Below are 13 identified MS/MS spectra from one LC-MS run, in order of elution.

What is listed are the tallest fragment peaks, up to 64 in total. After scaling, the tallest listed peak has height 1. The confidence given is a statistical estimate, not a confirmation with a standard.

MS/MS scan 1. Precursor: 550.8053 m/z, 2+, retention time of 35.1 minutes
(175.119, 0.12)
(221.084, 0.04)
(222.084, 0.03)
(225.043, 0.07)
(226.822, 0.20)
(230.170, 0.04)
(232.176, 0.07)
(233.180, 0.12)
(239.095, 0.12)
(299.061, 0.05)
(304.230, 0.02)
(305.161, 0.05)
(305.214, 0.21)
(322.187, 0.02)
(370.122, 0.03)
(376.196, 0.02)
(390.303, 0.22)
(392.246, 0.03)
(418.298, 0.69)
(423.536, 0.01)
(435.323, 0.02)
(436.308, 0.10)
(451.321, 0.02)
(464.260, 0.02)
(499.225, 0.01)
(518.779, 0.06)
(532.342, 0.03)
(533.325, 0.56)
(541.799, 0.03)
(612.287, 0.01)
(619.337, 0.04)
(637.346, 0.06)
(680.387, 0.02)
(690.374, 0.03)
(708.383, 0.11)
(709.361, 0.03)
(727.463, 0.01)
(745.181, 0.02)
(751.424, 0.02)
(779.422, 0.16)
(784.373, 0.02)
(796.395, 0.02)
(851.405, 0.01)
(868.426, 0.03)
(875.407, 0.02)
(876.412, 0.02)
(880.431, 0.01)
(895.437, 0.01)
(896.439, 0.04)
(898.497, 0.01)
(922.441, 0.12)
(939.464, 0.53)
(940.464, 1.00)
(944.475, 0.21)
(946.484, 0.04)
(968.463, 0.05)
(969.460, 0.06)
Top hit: [TMTpro]-SGTSAAFR
Confidence: good, 90%
Competing matches: nothing close
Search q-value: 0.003
Fragment annotation: 175.12 y1, 305.16 y2-NH3, 305.21 whole tag, 322.19 y2, 376.20 y3-NH3, 392.25 b1, 464.26 y4, 541.80 parent-H2O++, 619.34 b4-H2O, 637.35 b4, 680.39 a5, 690.37 b5-H2O, 708.38 b5, 709.36 y7, 751.42 a6, 779.42 b6

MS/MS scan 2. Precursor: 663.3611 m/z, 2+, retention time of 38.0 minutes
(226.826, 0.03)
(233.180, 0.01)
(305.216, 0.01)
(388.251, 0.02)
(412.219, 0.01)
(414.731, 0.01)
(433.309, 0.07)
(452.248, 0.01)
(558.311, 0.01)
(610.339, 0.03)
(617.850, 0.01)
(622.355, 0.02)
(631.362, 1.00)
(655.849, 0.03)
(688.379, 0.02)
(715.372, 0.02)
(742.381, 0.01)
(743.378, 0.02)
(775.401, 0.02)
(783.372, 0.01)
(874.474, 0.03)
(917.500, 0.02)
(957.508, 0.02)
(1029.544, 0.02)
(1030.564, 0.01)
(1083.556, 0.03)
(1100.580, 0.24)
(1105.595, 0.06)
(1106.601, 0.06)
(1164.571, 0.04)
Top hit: [TMTpro]-M[Oxidation]VSNASALGR
Confidence: good, 90%
Competing matches: nothing close
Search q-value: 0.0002
Fragment annotation: 305.22 whole tag, 452.25 b1, 631.36 parent-CH4SO++, 688.38 y7, 775.40 y8, 874.47 y9, 917.50 b7-CH4SO

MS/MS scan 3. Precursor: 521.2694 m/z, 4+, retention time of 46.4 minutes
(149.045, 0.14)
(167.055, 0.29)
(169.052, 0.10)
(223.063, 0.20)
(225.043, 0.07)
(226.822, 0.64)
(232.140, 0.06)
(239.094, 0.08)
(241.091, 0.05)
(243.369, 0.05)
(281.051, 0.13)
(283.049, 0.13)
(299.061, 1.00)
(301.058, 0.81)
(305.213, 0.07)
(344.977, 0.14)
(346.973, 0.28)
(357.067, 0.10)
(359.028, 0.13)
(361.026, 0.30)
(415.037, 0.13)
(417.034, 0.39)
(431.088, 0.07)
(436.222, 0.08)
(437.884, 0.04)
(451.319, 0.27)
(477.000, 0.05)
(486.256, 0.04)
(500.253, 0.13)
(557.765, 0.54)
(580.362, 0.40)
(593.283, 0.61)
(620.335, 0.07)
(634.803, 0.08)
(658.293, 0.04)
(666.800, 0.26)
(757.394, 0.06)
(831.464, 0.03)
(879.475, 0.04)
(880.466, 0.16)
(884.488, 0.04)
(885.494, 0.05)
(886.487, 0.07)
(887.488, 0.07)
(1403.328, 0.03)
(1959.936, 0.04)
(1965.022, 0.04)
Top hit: [TMTpro]-WEHNQDAM[Oxidation]AVEK[TMTpro]
Confidence: firm, 99%
Competing matches: nothing close
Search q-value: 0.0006
Fragment annotation: 305.21 whole tag, 436.22 b4++, 451.32 y1, 500.25 b5++, 557.77 b6++, 580.36 y2, 593.28 b7++, 620.34 b2, 658.29 b8-NH3++, 666.80 b8++, 757.39 b3

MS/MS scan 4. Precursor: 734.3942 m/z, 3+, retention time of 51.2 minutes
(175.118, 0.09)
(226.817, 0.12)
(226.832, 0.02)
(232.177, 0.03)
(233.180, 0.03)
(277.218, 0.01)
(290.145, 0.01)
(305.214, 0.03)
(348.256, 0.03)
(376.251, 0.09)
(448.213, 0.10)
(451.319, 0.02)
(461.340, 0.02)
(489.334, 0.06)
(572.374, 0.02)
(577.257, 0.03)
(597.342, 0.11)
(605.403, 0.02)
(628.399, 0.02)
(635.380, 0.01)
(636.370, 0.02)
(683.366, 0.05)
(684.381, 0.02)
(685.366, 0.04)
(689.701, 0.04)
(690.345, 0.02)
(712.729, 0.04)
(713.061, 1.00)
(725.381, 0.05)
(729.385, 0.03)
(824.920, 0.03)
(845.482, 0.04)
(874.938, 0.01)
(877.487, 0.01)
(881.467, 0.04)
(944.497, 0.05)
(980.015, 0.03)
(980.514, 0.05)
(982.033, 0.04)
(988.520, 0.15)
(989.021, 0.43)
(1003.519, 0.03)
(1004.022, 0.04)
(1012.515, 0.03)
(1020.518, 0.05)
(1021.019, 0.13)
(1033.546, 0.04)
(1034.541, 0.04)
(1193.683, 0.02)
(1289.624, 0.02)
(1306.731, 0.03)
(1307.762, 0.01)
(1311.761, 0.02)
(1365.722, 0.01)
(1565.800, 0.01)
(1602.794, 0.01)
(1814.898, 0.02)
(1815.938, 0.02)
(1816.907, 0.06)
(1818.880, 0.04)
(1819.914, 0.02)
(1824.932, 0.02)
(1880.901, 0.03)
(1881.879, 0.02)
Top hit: [TMTpro]-ALM[Oxidation]AEGDK[TMTpro]AIEGTDR
Confidence: firm, 99%
Competing matches: nothing close
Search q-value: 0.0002
Fragment annotation: 175.12 y1, 290.15 y2, 305.21 whole tag, 348.26 a1, 376.25 b1, 448.21 y4, 461.34 a2, 489.33 b2, 572.37 b3-CH4SO, 577.26 y5, 597.34 y8++, 636.37 b3, 683.37 y10++, 690.35 y6, 713.06 parent-CH4SO+++, 877.49 b11++, 944.50 b7-CH4SO, 1193.68 y8, 1365.72 y10, 1565.80 y12

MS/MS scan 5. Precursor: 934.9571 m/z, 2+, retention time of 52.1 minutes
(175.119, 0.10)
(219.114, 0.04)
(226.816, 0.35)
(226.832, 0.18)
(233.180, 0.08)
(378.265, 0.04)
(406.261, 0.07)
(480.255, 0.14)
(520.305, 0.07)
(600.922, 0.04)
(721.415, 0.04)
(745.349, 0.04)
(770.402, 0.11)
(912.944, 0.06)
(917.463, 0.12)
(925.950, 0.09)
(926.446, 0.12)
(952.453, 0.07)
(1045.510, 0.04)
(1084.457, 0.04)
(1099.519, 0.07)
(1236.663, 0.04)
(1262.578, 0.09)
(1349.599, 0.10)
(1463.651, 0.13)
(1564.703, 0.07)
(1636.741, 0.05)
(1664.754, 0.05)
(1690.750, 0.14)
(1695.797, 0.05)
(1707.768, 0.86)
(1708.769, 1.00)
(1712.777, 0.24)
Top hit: [TMTpro]-TNSYFQNTEYAAR
Confidence: firm, 99%
Competing matches: nothing close
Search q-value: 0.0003
Fragment annotation: 175.12 y1, 378.27 a1, 406.26 b1, 480.26 y4, 520.31 b2, 770.40 b4, 917.46 b5, 925.95 parent-H2O++, 926.45 parent-NH3++, 952.45 y8, 1045.51 b6, 1099.52 y9, 1262.58 y10, 1349.60 y11, 1463.65 y12

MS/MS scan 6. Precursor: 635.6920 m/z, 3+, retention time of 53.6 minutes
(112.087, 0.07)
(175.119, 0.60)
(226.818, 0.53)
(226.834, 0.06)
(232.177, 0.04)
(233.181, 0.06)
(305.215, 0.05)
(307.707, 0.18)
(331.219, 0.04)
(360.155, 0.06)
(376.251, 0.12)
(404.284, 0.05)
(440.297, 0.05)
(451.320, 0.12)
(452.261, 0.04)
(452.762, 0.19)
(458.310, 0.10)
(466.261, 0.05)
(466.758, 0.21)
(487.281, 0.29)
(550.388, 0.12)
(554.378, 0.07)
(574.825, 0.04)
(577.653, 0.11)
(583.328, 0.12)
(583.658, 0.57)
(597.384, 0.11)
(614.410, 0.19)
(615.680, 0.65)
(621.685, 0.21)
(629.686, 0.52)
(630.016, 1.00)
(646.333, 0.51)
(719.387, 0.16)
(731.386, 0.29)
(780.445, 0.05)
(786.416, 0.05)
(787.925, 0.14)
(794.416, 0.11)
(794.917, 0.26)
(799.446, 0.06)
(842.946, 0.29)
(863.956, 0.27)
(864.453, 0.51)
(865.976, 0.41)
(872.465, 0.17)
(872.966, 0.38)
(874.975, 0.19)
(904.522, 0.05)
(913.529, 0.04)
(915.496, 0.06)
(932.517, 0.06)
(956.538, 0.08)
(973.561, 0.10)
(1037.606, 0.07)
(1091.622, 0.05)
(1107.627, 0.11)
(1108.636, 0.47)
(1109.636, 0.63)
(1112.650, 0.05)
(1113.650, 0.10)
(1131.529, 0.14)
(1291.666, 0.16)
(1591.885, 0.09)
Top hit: [TMTpro]-VRENEPFDVALRR
Confidence: firm, 99%
Competing matches: nothing close
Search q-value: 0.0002
Fragment annotation: 112.09 immonium R-NH3, 175.12 y1, 305.22 whole tag, 307.71 y5++, 331.22 y2, 360.16 int(PFD), 404.28 b1, 440.30 int(VALR), 466.76 b5++, 487.28 y8++, 597.38 y5-NH3, 614.41 y5, 629.69 parent-H2O+++, 630.02 parent-NH3+++, 646.33 b8++, 731.39 b10++, 787.93 b11++, 865.98 b12++, 904.52 a5, 932.52 b5, 956.54 y8-NH3, 973.56 y8, 1291.67 b8

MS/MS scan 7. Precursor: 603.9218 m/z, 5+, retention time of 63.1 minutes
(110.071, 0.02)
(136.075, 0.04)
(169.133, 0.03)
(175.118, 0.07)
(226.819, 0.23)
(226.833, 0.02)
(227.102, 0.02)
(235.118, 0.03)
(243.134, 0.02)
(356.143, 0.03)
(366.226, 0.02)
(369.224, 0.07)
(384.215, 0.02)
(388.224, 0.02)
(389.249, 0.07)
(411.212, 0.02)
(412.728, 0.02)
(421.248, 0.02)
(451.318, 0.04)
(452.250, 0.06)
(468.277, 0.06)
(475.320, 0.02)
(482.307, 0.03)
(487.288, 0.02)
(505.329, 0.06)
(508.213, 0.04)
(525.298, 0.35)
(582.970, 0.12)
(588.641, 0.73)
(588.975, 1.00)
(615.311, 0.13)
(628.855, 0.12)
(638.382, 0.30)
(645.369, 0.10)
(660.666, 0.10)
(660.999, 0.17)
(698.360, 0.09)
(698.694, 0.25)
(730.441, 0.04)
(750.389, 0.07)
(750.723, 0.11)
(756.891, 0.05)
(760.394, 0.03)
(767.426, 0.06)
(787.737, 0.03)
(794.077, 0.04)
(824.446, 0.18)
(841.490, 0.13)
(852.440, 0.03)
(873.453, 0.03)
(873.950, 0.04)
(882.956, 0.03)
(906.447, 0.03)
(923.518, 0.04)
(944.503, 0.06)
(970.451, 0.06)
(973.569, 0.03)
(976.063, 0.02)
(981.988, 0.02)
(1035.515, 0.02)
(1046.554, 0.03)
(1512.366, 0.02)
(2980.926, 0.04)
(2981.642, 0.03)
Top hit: [TMTpro]-YGLEGVITDPHTGDRRPLTEDTLR
Confidence: firm, 99%
Competing matches: nothing close
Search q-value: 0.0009
Fragment annotation: 110.07 immonium H, 136.08 immonium Y, 175.12 y1, 235.12 int(PH), 243.13 int(LE), 389.25 y3, 468.28 b1, 508.21 int(PHTGD), 525.30 b2, 588.64 y15+++, 588.98 y15+++ 13C, 615.31 y5-H2O, 628.86 y10++, 638.38 b3, 660.67 y17+++, 661.00 y17+++ 13C, 698.36 y18+++, 750.39 y20+++, 750.72 y20+++ 13C, 756.89 y13-NH3++, 767.43 b4, 824.45 b5, 873.45 y15-H2O++, 873.95 y15-NH3++, 923.52 b6, 944.50 y8, 981.99 y17-NH3++

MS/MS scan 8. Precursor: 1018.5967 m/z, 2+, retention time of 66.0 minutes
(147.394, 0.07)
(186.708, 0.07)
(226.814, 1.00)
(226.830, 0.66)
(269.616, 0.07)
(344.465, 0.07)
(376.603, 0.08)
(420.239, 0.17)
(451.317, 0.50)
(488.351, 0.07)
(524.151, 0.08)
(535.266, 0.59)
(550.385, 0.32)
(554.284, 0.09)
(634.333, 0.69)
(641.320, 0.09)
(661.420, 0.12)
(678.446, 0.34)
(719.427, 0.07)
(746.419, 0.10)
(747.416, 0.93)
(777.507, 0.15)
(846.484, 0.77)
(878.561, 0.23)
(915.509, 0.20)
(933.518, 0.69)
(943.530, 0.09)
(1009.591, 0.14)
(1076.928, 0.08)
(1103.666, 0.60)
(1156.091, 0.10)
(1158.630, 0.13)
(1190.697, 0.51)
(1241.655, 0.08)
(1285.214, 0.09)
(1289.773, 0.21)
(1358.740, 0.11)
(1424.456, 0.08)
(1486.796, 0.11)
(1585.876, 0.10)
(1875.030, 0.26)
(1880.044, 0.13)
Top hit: [TMTpro]-DDVIVSPQTVQVK[TMTpro]
Confidence: firm, 99%
Competing matches: nothing close
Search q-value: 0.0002
Fragment annotation: 420.24 b1, 451.32 y1, 535.27 b2, 550.39 y2, 634.33 b3, 661.42 y3-NH3, 678.45 y3, 719.43 a4, 747.42 b4, 777.51 y4, 846.48 b5, 878.56 y5, 915.51 b6-H2O, 933.52 b6, 1009.59 parent-H2O++, 1103.67 y7, 1158.63 b8, 1190.70 y8, 1241.66 b9-H2O, 1289.77 y9, 1358.74 b10, 1486.80 b11, 1585.88 b12

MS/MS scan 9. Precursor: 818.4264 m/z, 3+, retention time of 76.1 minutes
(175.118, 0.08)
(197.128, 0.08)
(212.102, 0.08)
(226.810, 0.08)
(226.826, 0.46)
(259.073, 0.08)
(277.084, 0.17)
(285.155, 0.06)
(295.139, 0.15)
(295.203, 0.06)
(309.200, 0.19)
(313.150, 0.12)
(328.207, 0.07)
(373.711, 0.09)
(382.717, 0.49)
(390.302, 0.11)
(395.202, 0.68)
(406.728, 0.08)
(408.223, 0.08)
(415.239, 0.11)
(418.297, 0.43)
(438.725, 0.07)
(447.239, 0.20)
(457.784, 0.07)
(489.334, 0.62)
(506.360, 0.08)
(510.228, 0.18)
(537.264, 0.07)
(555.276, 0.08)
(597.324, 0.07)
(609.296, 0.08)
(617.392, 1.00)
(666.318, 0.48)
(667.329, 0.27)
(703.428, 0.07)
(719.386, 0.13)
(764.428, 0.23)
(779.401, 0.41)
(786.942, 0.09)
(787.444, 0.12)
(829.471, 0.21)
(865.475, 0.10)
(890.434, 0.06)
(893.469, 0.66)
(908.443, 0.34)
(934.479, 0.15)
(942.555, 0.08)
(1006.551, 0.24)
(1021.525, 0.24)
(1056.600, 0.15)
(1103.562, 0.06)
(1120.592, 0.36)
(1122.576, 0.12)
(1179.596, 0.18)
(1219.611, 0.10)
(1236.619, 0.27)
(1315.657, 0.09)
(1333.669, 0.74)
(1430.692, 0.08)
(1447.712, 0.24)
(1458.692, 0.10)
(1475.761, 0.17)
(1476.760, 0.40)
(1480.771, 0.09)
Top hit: [TMTpro]-LAQM[Oxidation]EINPGGTLELGVDYGR
Confidence: firm, 99%
Competing matches: nothing close
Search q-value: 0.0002
Fragment annotation: 175.12 y1, 212.10 int(NP), 259.07 int(M[Oxidation]E-H2O), 277.08 int(M[Oxidation]E), 313.15 int(PGGT), 390.30 a1, 395.20 y3, 418.30 b1, 489.33 b2, 510.23 y4, 555.28 int(PGGTLE), 609.30 y5, 617.39 b3, 666.32 y6, 764.43 b4, 779.40 y7, 829.47 b5-CH4SO, 865.48 a5, 890.43 y8-H2O, 893.47 b5, 908.44 y8, 942.56 b6-CH4SO, 1006.55 b6, 1021.53 y9, 1056.60 b7-CH4SO, 1103.56 b7-NH3, 1120.59 b7, 1122.58 y10, 1179.60 y11, 1236.62 y12, 1315.66 y13-H2O, 1333.67 y13, 1430.69 y14-NH3, 1447.71 y14

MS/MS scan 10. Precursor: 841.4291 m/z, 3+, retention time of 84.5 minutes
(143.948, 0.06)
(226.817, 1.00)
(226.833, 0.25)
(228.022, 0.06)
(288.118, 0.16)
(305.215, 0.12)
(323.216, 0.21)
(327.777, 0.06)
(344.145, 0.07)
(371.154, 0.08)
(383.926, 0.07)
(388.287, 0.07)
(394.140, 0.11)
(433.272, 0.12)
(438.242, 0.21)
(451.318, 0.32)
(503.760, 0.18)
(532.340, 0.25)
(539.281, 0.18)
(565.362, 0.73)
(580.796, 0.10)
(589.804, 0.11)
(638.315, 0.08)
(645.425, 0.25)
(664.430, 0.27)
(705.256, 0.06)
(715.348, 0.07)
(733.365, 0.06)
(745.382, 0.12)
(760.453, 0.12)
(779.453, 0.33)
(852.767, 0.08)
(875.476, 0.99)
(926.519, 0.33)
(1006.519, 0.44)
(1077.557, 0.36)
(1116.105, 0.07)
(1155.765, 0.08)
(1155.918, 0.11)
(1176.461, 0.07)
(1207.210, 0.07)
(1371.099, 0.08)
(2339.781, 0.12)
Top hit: [TMTpro]-QVIDDMATDATMFDVNK[TMTpro]
Confidence: firm, 99%
Competing matches: nothing close
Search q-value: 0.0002
Fragment annotation: 288.12 int(ATD), 305.22 whole tag, 344.15 int(IDD), 394.14 int(MFD), 433.27 b1, 451.32 y1, 532.34 b2, 565.36 y2, 645.43 b3, 664.43 y3, 760.45 b4, 779.45 y4, 875.48 b5, 926.52 y5, 1006.52 b6, 1077.56 b7

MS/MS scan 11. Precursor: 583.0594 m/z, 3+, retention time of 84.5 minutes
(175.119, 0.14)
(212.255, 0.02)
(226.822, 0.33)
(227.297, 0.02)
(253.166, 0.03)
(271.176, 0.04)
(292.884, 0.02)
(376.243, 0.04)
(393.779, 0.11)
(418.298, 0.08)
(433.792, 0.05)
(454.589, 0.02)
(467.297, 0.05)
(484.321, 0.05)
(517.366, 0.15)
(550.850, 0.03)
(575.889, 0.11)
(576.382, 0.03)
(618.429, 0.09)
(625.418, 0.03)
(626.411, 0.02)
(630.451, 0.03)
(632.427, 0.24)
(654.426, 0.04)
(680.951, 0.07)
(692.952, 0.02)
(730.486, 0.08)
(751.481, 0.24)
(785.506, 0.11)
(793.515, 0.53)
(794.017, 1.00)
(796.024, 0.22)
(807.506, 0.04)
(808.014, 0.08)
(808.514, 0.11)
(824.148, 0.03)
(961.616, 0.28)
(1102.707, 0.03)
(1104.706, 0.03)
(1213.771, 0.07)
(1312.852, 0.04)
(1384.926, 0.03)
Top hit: [TMTpro]-IVIRPLPGLPVIR
Confidence: firm, 99%
Competing matches: nothing close
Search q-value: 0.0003
Fragment annotation: 175.12 y1, 271.18 y2-NH3, 376.24 y7++, 393.78 b4++, 418.30 b1, 433.79 b5-NH3++, 467.30 y4-NH3, 484.32 y4, 517.37 b2, 550.85 y10-NH3++, 575.89 b8++, 630.45 b3, 632.43 b9++, 654.43 y6, 680.95 b10++, 730.49 b11++, 751.48 y7, 961.62 y9, 1213.77 y11-NH3, 1312.85 y12-NH3

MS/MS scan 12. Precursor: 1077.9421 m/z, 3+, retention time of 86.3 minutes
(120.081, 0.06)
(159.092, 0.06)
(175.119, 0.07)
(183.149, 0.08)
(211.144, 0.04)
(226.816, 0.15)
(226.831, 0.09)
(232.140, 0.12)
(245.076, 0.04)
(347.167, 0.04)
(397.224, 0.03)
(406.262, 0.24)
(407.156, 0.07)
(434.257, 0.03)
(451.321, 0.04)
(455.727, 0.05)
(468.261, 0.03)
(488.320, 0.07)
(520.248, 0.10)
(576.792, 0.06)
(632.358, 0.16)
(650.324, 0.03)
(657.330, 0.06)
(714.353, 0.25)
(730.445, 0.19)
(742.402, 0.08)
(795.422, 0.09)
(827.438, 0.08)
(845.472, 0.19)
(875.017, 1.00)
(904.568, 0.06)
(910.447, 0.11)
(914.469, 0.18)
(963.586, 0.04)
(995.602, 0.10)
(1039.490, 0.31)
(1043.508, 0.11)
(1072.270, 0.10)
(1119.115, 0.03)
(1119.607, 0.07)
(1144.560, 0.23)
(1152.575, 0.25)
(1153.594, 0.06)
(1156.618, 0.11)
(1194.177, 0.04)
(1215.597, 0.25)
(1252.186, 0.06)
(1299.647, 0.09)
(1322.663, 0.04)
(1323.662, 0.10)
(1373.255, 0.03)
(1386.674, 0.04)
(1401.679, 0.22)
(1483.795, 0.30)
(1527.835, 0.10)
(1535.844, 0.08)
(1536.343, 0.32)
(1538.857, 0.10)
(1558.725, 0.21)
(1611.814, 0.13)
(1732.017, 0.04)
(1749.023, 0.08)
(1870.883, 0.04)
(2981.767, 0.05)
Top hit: [TMTpro]-EEK[TMTpro]PEFDPILLRPVDDLELTVR
Confidence: good, 90%
Competing matches: nothing close
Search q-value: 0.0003
Fragment annotation: 120.08 immonium F, 175.12 y1, 406.26 a1, 434.26 b1, 488.32 y4, 730.45 y6, 742.40 b7++, 845.47 y7, 875.02 y15++, 995.60 b3, 1072.27 parent-NH3+++, 1119.12 y19++, 1119.61 y19++ 13C, 1156.62 y10, 1194.18 b15++, 1483.80 b7, 1749.02 y15

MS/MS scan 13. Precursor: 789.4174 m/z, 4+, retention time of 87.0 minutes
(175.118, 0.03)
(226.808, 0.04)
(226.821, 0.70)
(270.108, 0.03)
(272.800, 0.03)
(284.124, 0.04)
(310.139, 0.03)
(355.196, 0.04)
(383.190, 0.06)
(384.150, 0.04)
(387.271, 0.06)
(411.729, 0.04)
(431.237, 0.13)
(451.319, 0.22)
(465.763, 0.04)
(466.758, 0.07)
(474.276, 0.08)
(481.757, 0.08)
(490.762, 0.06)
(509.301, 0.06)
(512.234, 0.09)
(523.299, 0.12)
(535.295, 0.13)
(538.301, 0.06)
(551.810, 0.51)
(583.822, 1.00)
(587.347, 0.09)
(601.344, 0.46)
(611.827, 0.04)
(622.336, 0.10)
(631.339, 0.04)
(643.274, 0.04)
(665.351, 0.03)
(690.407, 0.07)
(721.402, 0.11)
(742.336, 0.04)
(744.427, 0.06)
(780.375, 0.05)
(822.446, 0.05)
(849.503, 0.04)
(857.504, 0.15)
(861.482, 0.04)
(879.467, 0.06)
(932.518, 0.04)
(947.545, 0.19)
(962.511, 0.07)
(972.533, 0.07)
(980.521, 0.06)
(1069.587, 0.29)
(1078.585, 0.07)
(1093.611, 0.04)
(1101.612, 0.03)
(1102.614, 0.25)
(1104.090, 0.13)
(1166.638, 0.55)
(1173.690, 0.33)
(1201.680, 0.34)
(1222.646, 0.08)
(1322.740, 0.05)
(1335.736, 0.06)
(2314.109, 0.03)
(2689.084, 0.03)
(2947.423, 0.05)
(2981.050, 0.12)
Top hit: [TMTpro]-TTDVTGTIELPEGVEMVMPGDNIK[TMTpro]
Confidence: good, 90%
Competing matches: nothing close
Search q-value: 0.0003
Fragment annotation: 451.32 y1, 465.76 y6-NH3++, 474.28 y6++, 622.34 b3, 721.40 b4, 822.45 b5, 879.47 b6, 947.55 y6, 962.51 b7-H2O, 980.52 b7, 1078.59 y7, 1093.61 b8, 1222.65 b9, 1335.74 b10
Probable co-eluting peptide: [TMTpro]-RAEAEALGVPPDLIEDVLR/3 at m/z 789.78, with 175.12 y1, 387.27 y3, 631.34 y5, 744.43 y6, 857.50 y7, 972.53 y8, 1069.59 y9, 1102.61 b8, 1166.64 y10, 1201.68 b9

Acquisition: Proteolytic enzyme: trypsin. Data were collected on Orbitrap Fusion Lumos.